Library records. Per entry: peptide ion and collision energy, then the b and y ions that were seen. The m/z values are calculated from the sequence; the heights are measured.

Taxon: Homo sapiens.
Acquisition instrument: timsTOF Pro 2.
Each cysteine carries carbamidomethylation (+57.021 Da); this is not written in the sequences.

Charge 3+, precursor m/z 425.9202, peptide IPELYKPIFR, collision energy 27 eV
322.187; 23 y2 / 330.713; 32 y5++ / 340.187; 31 b3 / 412.245; 18 y6++ / 435.271; 60 y3
453.271; 11 b4 / 468.787; 25 y7++ / 532.324; 79 y4 / 533.308; 20 y8++ / 581.835; 36 y9++
616.334; 31 b5 / 660.419; 54 y5 / 823.482; 100 y6 / 936.567; 19 y7 / 1065.609; 22 y8

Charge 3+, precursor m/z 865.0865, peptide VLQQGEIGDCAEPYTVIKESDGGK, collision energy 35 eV
261.156; 24 y3 / 341.218; 37 b3 / 463.215; 36 y5 / 466.756; 41 y9++ / 469.277; 21 b4
517.280; 62 y10++ / 526.298; 100 b5 / 592.257; 42 y6 / 647.338; 66 y12++ / 655.341; 40 b6
711.859; 45 y13++ / 720.352; 19 y7 / 747.378; 51 y14++ / 768.425; 76 b7 / 825.446; 37 b8
827.393; 65 y15++ / 833.436; 18 y8 / 884.907; 56 y16++ / 913.417; 99 y17++ / 932.505; 15 y9
940.473; 49 b9 / 969.959; 45 y18++ / 1033.552; 16 y10 / 1034.481; 36 y19++ / 1062.991; 69 y20++
1127.021; 63 y21++ / 1167.052; 55 b21++ / 1171.541; 22 b11 / 1191.050; 39 y22++ / 1196.616; 53 y11
1247.592; 38 y23++ / 1293.668; 38 y12 / 1300.584; 28 b12 / 1422.711; 40 y13

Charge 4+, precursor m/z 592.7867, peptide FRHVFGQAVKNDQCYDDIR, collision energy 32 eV
288.203; 60 y2 / 403.230; 51 y3 / 441.236; 49 b3 / 472.248; 95 b8++ / 485.208; 100 y7++
518.257; 55 y4 / 540.304; 43 b4 / 681.320; 83 y5 / 700.365; 56 b12++ / 841.351; 70 y6
872.453; 29 b7 / 969.409; 64 y7 / 1198.479; 14 y9